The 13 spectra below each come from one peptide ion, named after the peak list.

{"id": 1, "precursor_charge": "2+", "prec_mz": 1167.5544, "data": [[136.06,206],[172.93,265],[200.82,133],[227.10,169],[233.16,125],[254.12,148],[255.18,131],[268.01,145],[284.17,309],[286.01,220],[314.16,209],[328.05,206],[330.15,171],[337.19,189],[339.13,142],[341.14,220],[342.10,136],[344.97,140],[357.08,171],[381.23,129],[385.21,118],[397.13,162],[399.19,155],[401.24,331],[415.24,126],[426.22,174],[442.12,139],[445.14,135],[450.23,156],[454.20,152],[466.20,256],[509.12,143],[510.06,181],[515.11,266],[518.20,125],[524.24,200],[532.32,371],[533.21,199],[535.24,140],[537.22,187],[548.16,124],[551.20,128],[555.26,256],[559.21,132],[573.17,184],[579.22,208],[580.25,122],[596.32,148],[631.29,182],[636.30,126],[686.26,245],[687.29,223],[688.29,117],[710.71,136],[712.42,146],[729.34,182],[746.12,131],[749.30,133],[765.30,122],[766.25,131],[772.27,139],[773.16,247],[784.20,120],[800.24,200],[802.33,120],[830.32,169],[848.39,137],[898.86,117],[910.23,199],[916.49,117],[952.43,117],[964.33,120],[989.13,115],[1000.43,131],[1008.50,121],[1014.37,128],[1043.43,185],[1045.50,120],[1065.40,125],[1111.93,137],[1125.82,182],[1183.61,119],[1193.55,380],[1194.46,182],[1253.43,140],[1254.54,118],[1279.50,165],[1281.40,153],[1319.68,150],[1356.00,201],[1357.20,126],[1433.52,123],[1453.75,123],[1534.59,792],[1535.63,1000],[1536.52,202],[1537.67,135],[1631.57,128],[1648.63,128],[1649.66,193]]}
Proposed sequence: ASLEATLNPEDTEYLYFMAR
Conf.: 0.90
Runners-up: none close
Chemical formula: C104H156N24O35S
Error: +2.4 ppm
Interpreted peaks:
y4	524.24
y9	1193.55
y12	1534.59
y13	1648.63
b4	401.24
b6	573.17
b7	686.26
b3-18	254.12
b5-18	454.20
b6-18	555.26
b10-18	1008.50
a8	772.27
y6 or b8	800.24
immonium Y	136.06
y9 isotope	1194.46

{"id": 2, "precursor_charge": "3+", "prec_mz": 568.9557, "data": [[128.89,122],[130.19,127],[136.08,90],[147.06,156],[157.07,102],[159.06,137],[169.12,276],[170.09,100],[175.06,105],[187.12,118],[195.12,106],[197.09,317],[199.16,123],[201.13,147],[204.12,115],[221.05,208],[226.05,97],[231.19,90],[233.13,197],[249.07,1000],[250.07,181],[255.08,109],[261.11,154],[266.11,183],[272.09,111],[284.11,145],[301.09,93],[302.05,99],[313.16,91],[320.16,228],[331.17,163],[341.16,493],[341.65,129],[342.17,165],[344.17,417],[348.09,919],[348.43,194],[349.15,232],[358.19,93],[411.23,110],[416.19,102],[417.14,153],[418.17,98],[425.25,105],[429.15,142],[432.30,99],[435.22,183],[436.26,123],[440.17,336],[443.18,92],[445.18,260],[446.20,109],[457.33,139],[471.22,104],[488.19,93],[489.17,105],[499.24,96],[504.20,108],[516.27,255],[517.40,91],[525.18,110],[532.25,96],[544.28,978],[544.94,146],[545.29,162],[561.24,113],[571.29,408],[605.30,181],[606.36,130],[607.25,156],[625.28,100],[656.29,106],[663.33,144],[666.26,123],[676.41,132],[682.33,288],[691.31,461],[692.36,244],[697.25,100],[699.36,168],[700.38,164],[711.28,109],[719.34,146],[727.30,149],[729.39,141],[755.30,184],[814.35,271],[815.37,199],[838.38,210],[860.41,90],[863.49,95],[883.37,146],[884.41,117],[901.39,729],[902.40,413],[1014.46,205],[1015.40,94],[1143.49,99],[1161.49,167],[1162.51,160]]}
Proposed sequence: (pyro)-QHVPVFISDQMVGHK
Conf.: 0.99
Runners-up: none close
Chemical formula: C77H117N21O21S
Error: -0.1 ppm
Interpreted peaks:
y1	147.06
y2	284.11
y3	341.16
y4	440.17
y5	571.29
y6	699.36
y7	814.35
y8	901.39
y9	1014.46
y10	1161.49
b2	249.07
b3	348.09
b4	445.18
b5	544.28
b6	691.31
b13^2	711.28
y6-17	682.33
a2	221.05
a3	320.16
a5	516.27
a6	663.33
b6 isotope	692.36
y8 isotope	902.40
y9 isotope	1015.40

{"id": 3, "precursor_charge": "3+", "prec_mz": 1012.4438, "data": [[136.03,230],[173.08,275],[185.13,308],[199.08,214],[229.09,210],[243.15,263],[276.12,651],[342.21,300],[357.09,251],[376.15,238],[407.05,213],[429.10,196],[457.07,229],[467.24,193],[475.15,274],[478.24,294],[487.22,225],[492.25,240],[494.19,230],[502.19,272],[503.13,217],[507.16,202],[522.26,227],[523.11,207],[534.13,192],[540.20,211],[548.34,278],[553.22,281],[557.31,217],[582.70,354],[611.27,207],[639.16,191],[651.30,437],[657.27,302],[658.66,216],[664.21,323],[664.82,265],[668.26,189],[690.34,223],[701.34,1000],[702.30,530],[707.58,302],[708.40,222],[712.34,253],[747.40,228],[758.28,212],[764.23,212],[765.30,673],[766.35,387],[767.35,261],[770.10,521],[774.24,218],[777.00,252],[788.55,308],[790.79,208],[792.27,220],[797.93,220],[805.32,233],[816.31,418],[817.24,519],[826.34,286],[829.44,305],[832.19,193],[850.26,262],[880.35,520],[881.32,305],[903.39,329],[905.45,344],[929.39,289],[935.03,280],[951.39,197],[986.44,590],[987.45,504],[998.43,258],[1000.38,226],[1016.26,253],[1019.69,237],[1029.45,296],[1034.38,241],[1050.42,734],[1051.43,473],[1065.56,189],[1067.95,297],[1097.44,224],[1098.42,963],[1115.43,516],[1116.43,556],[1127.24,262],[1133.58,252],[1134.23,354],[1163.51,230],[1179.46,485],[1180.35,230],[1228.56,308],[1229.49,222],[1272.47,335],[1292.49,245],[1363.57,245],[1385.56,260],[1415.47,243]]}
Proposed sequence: GFAFVEMESEDEETAAIEGLDGSELM(ox)GR
Conf.: 0.90
Runners-up: none close
Chemical formula: C127H195N31O51S2
Error: +1.2 ppm
Interpreted peaks:
y4	492.25
y7	765.30
y8	880.35
y10	1050.42
y11	1179.46
y12	1292.49
y13	1363.57
y19^2	1019.69
b3	276.12
b5	522.26
b6	651.30
b9	998.43
b17^2	929.39
b24^2	1272.47
y4-17	475.15
b14-18^2	792.27
a5	494.19
y7 isotope	766.35
y8 isotope	881.32
y10 isotope	1051.43
y11 isotope	1180.35

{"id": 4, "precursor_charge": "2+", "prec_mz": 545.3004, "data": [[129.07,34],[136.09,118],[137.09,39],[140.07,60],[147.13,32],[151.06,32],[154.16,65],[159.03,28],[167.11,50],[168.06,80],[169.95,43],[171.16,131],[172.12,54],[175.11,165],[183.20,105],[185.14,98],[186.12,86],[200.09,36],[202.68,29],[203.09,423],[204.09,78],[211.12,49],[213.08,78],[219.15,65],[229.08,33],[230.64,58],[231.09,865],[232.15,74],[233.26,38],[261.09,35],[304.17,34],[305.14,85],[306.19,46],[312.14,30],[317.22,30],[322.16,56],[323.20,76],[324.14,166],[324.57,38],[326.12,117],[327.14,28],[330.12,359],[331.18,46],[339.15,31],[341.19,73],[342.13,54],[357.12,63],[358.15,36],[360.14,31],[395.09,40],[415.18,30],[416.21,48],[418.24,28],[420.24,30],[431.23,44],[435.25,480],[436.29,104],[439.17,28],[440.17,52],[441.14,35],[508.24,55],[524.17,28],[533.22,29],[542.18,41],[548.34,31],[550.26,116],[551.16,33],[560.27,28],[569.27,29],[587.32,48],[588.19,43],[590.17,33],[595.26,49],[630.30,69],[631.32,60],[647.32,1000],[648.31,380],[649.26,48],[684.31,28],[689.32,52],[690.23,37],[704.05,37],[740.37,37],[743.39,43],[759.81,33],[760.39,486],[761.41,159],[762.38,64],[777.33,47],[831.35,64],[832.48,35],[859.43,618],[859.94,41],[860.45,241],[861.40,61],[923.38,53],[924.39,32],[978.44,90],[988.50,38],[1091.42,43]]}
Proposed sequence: TEVLPDIFR
Conf.: 0.99
Runners-up: none close
Chemical formula: C50H80N12O15
Error: -0.3 ppm
Interpreted peaks:
y1	175.11
y2	322.16
y3	435.25
y4	550.26
y5	647.32
y5^2	324.14
y6	760.39
y7	859.43
y8	988.50
b2	231.09
b3	330.12
y2-18	304.17
y2-17	305.14
y3-17	418.24
y4-17	533.22
y5-17	630.30
y6-17	743.39
b2-18	213.08
b3-18	312.14
a2	203.09
y3 isotope	436.29
y4 isotope	551.16
y5 isotope	648.31
y6 isotope	761.41

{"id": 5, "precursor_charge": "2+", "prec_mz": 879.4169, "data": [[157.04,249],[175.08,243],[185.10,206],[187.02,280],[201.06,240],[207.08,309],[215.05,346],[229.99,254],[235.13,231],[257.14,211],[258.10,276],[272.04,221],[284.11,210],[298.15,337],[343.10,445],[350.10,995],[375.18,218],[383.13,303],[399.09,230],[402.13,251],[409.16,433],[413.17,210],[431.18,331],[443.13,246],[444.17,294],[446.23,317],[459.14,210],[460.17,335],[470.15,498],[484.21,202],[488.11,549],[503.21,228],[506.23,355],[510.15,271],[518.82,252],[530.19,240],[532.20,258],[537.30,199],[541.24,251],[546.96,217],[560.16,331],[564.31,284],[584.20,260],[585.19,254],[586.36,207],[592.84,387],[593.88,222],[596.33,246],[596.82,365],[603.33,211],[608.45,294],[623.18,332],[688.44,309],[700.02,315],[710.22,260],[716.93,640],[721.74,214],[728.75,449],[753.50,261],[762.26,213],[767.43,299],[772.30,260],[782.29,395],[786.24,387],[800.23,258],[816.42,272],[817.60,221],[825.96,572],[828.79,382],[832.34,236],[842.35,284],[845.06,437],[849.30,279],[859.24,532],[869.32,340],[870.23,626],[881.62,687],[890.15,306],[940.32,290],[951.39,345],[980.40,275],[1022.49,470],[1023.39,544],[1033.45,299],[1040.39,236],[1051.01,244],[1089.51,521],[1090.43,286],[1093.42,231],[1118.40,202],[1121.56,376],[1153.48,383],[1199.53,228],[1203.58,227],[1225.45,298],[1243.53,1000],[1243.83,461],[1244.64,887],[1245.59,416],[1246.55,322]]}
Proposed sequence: SFDVGVIQSDSITM(ox)DK
Conf.: 0.99
Runners-up: none close
Chemical formula: C74H120N18O29S
Error: +0.2 ppm
Interpreted peaks:
y3	409.16
y4	510.15
y5	623.18
y6	710.22
y9	1040.39
y10	1153.48
b2	235.13
b3	350.10
b5	506.23
b4-18	431.18
b5-18	488.11
b11-17	1118.40
a2	207.08
precursor-18^2	870.23

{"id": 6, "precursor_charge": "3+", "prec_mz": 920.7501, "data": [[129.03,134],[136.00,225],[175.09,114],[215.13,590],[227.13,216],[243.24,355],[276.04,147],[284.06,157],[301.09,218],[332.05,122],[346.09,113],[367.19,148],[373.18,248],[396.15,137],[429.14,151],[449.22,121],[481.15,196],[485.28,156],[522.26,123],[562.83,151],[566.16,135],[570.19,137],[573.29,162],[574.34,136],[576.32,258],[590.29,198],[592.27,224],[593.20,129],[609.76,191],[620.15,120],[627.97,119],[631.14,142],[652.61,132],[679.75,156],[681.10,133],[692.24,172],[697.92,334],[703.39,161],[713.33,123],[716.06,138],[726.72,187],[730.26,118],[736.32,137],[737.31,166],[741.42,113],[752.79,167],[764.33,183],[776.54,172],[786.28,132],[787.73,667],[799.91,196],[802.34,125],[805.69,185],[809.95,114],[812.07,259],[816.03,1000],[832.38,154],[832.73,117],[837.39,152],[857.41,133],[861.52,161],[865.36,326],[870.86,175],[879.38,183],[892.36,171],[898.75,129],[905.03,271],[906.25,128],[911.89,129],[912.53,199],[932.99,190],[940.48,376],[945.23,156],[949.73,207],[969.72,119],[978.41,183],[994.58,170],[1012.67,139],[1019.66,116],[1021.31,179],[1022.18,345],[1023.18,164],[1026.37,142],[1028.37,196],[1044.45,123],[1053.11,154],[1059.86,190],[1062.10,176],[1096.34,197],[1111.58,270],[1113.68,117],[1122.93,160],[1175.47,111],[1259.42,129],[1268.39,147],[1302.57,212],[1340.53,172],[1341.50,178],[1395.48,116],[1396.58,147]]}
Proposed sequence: ELLYSAEGHATGTEC(cam)YIEYAEPEK
Conf.: 0.90
Runners-up: none close
Chemical formula: C121H178N28O44S
Error: +0.4 ppm
Interpreted peaks:
y2	276.04
y3	373.18
y5	573.29
y6	736.32
y7	865.36
y8	978.41
y16^2	949.73
b2	243.24
b14^2	730.26
y16-18^2	940.48
a2	215.13
immonium Y	136.00

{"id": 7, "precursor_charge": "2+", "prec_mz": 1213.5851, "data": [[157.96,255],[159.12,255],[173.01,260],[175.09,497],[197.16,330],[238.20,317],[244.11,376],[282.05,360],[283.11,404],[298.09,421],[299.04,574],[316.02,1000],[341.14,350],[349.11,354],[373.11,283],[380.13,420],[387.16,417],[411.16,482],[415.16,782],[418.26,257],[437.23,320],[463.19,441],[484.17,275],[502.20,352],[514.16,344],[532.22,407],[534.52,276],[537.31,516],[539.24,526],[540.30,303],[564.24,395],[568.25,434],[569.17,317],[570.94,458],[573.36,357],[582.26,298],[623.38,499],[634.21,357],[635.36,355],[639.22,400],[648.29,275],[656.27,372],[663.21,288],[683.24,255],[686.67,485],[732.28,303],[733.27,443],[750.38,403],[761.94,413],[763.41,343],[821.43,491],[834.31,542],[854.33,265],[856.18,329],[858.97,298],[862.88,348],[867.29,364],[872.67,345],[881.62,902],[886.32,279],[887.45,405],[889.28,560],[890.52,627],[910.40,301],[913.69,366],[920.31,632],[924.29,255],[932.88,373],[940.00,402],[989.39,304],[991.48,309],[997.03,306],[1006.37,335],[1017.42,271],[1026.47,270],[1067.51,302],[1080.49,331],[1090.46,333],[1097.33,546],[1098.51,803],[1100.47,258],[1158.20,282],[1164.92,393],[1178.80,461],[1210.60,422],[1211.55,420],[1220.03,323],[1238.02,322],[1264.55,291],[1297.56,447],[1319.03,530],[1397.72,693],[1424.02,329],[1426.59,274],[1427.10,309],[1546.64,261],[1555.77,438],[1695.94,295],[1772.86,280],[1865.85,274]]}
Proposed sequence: EADVFPVLEESLAHHEGEYVR
Conf.: 0.99
Runners-up: none close
Chemical formula: C108H160N28O36
Error: +0.3 ppm
Interpreted peaks:
y1	175.09
y3	437.23
y5	623.38
y7	889.28
y8	1026.47
y9	1097.33
y10	1210.60
y11	1297.56
y12	1426.59
y13	1555.77
y16^2	932.88
y17^2	1006.37
b3	316.02
b4	415.16
y1-17	157.96
b3-18	298.09
b8-17	854.33
a2	173.01

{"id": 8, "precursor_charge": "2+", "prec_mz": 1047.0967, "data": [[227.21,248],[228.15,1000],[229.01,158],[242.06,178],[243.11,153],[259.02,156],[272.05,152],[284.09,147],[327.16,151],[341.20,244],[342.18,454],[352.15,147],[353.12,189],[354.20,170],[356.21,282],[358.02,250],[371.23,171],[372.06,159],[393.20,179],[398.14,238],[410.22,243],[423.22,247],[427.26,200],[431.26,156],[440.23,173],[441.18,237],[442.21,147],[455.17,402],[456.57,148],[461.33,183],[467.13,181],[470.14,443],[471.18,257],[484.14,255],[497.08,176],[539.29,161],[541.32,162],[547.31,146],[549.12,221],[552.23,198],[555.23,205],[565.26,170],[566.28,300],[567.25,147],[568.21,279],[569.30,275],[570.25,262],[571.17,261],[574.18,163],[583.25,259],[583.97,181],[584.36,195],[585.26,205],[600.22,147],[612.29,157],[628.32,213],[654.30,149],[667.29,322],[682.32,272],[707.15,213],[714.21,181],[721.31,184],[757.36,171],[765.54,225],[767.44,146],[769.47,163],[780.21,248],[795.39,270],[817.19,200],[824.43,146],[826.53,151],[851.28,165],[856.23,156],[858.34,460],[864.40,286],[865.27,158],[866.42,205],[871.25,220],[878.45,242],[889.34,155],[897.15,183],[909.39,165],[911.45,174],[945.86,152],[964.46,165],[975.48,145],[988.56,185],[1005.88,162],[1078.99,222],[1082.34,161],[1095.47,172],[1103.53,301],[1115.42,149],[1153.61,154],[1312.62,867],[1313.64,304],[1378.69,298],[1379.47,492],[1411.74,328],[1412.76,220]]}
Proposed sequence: VQIEIVVPDIELQAQSLAK
Conf.: 0.90
Runners-up: none close
Chemical formula: C94H161N23O30
Error: +0.4 ppm
Interpreted peaks:
y8	858.34
y12	1312.62
y13	1411.74
b2	228.15
b3	341.20
b4	470.14
b5	583.25
b6	682.32
b8	878.45
y6-17	600.22
b5-18	565.26
b5-17	566.28
b9-18	975.48
a5	555.23
a6	654.30
b5-17 isotope	567.25
y12 isotope	1313.64
y13 isotope	1412.76

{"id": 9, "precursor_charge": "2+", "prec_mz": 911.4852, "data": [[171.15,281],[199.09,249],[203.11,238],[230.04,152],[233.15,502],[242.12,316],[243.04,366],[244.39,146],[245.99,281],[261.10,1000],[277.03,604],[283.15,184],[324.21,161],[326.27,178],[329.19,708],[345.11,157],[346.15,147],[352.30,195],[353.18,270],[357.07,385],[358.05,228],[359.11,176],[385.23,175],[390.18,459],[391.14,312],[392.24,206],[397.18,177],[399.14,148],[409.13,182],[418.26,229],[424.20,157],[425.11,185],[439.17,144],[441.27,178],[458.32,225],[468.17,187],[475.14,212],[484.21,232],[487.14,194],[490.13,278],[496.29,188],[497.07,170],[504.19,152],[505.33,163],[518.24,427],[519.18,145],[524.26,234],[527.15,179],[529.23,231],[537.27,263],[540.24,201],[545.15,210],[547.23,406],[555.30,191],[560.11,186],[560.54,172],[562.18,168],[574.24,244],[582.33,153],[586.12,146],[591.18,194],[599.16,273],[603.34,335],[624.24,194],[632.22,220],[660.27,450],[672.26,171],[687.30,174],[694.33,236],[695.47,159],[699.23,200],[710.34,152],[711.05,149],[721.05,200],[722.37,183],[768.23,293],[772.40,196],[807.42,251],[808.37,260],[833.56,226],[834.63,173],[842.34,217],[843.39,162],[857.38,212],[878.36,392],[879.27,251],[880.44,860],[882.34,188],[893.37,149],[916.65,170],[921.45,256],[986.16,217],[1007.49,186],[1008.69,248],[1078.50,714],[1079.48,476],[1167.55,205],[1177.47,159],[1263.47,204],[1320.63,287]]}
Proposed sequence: IFELGAIAEAFIEGDVK
Conf.: 0.99
Runners-up: none close
Chemical formula: C85H132N18O26
Error: -0.1 ppm
Interpreted peaks:
y2	245.99
y4	418.26
y5	547.23
y6	660.27
y7	807.42
y8	878.36
y9	1007.49
y9^2	504.19
y10	1078.50
b2	261.10
b3	390.18
b5	560.11
y5-18	529.23
b2-18	243.04
a2	233.15
a4	475.14
a6	603.34
y8 isotope	879.27
y10 isotope	1079.48

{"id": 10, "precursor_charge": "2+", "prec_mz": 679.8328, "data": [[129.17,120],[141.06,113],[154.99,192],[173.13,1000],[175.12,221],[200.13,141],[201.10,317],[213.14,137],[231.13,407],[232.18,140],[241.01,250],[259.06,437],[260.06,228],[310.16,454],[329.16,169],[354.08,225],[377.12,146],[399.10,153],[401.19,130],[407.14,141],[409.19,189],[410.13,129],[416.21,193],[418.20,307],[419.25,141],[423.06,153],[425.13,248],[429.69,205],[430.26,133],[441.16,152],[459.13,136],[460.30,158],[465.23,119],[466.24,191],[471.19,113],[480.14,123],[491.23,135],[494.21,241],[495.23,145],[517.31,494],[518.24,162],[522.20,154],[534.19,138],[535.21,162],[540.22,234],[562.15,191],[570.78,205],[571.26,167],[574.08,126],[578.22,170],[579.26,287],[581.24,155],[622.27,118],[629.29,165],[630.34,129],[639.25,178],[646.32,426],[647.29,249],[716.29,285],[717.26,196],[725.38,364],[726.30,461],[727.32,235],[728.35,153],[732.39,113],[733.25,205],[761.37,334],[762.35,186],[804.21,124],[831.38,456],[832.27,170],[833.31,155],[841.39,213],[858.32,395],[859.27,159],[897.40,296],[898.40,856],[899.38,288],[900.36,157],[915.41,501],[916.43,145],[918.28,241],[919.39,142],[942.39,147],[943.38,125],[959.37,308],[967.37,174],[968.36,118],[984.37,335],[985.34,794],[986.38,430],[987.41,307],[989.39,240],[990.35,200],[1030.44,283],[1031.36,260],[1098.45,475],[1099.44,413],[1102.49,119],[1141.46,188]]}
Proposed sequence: SIQAQDSYGVYK
Conf.: 0.99
Runners-up: none close
Chemical formula: C60H91N15O21
Error: -0.3 ppm
Interpreted peaks:
y2	310.16
y3	409.19
y4	466.24
y5	629.29
y6	716.29
y7	831.38
y8	959.37
y9	1030.44
b2	201.10
b3	329.16
y1-18	129.17
a2	173.13
y7 isotope	832.27

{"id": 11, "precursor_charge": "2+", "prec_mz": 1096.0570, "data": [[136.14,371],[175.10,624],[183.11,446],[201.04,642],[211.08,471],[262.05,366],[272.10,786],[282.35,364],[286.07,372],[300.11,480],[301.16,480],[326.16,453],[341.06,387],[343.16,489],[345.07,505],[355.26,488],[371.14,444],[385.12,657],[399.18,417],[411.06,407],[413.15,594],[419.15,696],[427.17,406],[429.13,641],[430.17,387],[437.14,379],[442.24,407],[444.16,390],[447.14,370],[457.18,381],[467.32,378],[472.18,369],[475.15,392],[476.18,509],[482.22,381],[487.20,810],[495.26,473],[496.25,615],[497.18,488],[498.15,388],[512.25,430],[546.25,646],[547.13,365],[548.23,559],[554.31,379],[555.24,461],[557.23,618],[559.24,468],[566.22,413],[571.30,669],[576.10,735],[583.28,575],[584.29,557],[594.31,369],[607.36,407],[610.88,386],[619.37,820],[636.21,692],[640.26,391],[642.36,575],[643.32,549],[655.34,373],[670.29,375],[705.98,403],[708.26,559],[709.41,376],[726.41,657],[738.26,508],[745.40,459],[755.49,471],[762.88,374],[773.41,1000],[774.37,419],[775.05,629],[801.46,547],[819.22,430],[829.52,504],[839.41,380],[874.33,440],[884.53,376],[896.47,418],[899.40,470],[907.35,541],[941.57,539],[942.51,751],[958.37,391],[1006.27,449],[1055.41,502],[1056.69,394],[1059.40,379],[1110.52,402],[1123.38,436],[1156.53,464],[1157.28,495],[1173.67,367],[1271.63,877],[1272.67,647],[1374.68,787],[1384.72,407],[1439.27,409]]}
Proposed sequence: IGEVTENLDSQWLSAILM(ox)R
Conf.: 0.90
Runners-up: none close
Chemical formula: C95H155N25O32S
Error: +0.2 ppm
Interpreted peaks:
y1	175.10
y4	548.23
y5	619.37
b3	300.11
b4	399.18
a3	272.10

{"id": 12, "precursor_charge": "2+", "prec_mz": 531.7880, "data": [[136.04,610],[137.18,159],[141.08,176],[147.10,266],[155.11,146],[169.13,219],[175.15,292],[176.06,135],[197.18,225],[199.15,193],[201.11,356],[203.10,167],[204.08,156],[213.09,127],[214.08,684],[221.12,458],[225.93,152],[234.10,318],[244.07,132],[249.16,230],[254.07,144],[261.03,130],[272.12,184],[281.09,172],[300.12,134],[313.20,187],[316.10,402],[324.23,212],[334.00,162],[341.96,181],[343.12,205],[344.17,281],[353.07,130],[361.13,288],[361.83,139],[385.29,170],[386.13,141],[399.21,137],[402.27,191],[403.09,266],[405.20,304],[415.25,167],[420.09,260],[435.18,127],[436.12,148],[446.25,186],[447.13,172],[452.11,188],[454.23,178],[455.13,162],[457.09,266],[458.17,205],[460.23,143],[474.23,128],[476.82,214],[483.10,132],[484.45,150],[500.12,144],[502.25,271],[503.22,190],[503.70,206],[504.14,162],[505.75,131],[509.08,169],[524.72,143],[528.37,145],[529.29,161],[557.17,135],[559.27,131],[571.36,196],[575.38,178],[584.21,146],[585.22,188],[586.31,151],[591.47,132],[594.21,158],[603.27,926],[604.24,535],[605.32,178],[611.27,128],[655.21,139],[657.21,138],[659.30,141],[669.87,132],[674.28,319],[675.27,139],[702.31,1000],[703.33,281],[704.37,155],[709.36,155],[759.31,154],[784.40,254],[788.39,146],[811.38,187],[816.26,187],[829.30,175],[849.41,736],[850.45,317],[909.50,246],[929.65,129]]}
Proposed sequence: VNFVTVNNR
Conf.: 0.99
Runners-up: none close
Chemical formula: C46H75N15O14
Error: -0.3 ppm
Interpreted peaks:
y1	175.15
y3	403.09
y4	502.25
y5	603.27
y6	702.31
y7	849.41
b2	214.08
b3	361.13
b4	460.23
y2-17	272.12
b3-18	343.12
b3-17	344.17
y6 isotope	703.33
y7 isotope	850.45

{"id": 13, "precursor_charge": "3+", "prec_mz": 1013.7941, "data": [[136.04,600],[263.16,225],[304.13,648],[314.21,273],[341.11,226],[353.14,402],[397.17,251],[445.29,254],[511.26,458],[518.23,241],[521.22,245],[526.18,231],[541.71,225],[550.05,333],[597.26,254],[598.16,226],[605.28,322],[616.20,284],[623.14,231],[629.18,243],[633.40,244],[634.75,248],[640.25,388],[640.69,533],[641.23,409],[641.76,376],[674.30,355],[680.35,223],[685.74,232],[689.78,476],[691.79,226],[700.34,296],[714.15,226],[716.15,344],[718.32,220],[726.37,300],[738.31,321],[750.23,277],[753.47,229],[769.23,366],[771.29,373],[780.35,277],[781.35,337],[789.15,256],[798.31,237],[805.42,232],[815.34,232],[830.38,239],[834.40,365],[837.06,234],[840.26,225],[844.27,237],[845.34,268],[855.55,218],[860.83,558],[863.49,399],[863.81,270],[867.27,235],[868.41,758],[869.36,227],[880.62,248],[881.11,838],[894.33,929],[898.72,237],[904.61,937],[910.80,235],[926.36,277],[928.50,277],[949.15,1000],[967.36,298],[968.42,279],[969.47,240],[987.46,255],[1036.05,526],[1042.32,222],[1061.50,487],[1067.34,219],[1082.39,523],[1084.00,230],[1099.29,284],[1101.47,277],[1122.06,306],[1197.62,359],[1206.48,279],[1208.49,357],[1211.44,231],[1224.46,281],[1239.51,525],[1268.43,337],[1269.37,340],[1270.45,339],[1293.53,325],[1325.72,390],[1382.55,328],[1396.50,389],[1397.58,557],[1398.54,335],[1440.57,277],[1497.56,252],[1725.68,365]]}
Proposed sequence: AAIDEEM(ox)AHDPTVYVLGEDVGHYGGSYK
Conf.: 0.99
Runners-up: none close
Chemical formula: C133H195N33O47S
Error: +0.0 ppm
Interpreted peaks:
y3	397.17
y5	511.26
y6	674.30
y8	868.41
y9	967.36
y10	1082.39
y11	1211.44
y12	1268.43
y12^2	634.75
y22^2	1206.48
b6	629.18
b10	1099.29
b13	1396.50
b14^2	780.35
b24^2	1293.53
b26^3	910.80
b4-18	353.14
immonium Y	136.04
y8 isotope	869.36

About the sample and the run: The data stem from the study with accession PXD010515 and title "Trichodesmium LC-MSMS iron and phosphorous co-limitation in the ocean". The sample comes from Trichodesmium erythraeum IMS101. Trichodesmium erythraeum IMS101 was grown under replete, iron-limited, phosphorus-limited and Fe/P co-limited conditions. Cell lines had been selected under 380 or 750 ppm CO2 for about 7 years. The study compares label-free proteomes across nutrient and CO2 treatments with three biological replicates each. Experimental condition: strain: IMS101. Protein cleavage by trypsin. The measurements were made on Orbitrap Fusion. Low-resolution MS/MS; allow 0.5 m/z on fragment masses.